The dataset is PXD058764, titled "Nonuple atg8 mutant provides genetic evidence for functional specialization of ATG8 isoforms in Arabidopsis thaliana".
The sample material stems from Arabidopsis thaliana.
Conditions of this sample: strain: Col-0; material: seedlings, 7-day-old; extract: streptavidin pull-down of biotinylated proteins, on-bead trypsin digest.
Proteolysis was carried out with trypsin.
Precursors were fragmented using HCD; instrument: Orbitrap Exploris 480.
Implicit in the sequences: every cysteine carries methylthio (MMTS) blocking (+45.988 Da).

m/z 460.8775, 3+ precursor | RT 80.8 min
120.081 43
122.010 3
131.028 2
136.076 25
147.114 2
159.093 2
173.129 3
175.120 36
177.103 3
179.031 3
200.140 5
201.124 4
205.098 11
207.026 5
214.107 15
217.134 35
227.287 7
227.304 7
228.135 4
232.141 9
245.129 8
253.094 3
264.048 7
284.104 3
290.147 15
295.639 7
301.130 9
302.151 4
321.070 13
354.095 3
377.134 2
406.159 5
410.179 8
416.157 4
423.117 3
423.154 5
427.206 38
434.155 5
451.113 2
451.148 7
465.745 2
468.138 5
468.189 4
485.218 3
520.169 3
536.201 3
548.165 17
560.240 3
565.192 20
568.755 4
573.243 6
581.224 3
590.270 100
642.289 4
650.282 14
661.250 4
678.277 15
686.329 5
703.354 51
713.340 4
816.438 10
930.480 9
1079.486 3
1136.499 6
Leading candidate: PFGCNLLYHDR
Confidence: 0.99
Modified residues: only the fixed ones; Monoisotopic mass: 1379.6115 Da; Precursor mass error: -0.6 ppm; Cleavages seen: 10 of 10; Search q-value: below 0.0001; Measured neutral mass: 1379.611 Da; Order not fixed by the main ion series: none
Identified fragments:
120.08,Imm-F
136.08,Imm-Y
175.12,y1
177.10,internal FG-CO
179.03,internal GC-CO
200.14,internal NL-CO
205.10,internal FG
207.03,internal GC
214.11,y3++
217.13,a2
228.14,internal NL
245.13,b2
253.09,internal HD
264.05,internal CN
290.15,y2
295.64,y4++
301.13,internal YH
302.15,b3
321.07,internal GCN
354.10,internal FGC
377.13,internal CNL
410.18,y3-NH3
416.16,internal YHD
423.15,a4
427.21,y3
434.16,internal GCNL
451.15,b4
465.75,y7++
468.14,internal FGCN
548.17,b5-NH3
560.24,y9-NH3++
565.19,b5
568.76,y9++
573.24,y4-NH3
590.27,y4
642.29,y10++
650.28,a6
661.25,b6-NH3
678.28,b6
686.33,y5-NH3
703.35,y5
816.44,y6
930.48,y7
1079.49,y8
1136.50,y9